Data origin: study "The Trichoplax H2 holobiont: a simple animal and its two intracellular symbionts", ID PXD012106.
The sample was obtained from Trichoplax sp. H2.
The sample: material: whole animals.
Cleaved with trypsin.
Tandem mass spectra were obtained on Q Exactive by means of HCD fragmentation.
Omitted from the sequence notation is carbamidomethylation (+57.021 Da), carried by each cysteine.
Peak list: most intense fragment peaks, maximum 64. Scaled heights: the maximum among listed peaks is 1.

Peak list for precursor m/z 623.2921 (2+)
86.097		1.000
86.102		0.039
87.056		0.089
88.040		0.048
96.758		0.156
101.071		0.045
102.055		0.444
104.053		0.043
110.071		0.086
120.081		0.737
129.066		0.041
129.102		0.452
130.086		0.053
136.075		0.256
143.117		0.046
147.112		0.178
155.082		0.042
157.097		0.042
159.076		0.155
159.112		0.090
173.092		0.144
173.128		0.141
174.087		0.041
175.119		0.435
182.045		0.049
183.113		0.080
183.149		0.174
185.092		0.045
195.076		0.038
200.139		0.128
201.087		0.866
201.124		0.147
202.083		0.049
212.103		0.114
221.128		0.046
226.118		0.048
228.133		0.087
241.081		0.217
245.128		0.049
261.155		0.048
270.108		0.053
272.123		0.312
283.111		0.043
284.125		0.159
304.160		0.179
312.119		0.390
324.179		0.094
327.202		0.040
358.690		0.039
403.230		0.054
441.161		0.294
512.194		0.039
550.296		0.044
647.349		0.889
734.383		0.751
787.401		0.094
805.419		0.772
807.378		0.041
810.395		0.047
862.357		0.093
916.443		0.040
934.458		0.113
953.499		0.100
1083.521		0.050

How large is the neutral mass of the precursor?
(m/z − 1.00728) × 2 = 1244.570 Da.

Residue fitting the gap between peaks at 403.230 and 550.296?
A difference of 147.066 is observed; it matches phenylalanine (F), residue mass 147.068.

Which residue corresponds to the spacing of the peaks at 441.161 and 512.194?
The separation is 71.033, consistent with alanine (A) at residue mass 71.037.

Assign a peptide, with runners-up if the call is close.
(pyro)-QEAEASPFVER - 99%

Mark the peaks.
101.071 = Imm-Q; 102.055 = Imm-E; 120.081 = Imm-F; 157.097 = internal SP-CO; 159.076 = internal AS; 173.092 = internal EA-CO; 175.119 = y1; 185.092 = internal SP; 201.087 = internal EA; 241.081 = b2; 245.128 = internal PF; 272.123 = internal AEA; 284.125 = a3; 304.160 = y2; 312.119 = b3; 324.179 = y5++; 358.690 = y6-H2O++; 403.230 = y3; 441.161 = b4; 512.194 = b5; 550.296 = y4; 647.349 = y5; 734.383 = y6; 787.401 = y7-H2O; 805.419 = y7; 916.443 = y8-H2O; 934.458 = y8